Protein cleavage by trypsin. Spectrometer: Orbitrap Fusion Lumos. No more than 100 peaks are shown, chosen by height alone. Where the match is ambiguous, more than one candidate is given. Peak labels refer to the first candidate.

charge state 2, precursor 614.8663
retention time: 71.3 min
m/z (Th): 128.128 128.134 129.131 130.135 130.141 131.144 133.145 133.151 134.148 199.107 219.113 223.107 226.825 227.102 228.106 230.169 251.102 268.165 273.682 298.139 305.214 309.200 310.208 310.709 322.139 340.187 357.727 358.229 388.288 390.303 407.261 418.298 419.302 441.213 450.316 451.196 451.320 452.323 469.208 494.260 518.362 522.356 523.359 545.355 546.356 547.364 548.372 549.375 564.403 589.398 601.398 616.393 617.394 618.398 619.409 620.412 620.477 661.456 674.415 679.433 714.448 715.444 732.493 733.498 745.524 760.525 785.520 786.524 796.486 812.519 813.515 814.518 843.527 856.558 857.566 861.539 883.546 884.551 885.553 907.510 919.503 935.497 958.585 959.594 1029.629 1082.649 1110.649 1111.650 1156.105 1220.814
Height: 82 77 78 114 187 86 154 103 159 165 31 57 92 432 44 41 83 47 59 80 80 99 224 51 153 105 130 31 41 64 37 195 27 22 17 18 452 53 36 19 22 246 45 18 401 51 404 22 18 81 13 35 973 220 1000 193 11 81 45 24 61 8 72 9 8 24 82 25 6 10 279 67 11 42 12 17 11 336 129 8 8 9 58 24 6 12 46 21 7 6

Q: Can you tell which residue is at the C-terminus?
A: Lysine, K.

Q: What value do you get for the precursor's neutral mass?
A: The value is 1227.718 Da, the product of (m/z − 1.00728) and 2.

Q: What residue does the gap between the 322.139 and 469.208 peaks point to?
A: The peaks are 147.069 apart, matching phenylalanine (F) with residue mass 147.068.

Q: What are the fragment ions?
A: y1 = 451.320, y2 = 548.372, y3 = 661.456, y4 = 760.525, b2 = 251.102, b3 = 322.139, b4 = 469.208, b4-H2O = 451.196, a2 = 223.107, a4 = 441.213, tag ion = 305.214, tag reporter = 128.128, tag reporter = 128.134, tag reporter = 129.131, tag reporter = 130.135, tag reporter = 130.141, tag reporter = 131.144, tag reporter = 133.145, tag reporter = 133.151, tag reporter = 134.148, y1 M+1 = 452.323, y2 M+1 = 549.375

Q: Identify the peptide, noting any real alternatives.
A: {"SYAFVLPK[+304.2071]": "99%"}

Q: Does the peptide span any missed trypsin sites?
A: Missed cleavages: none.

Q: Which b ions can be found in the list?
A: b2, b3 and b4.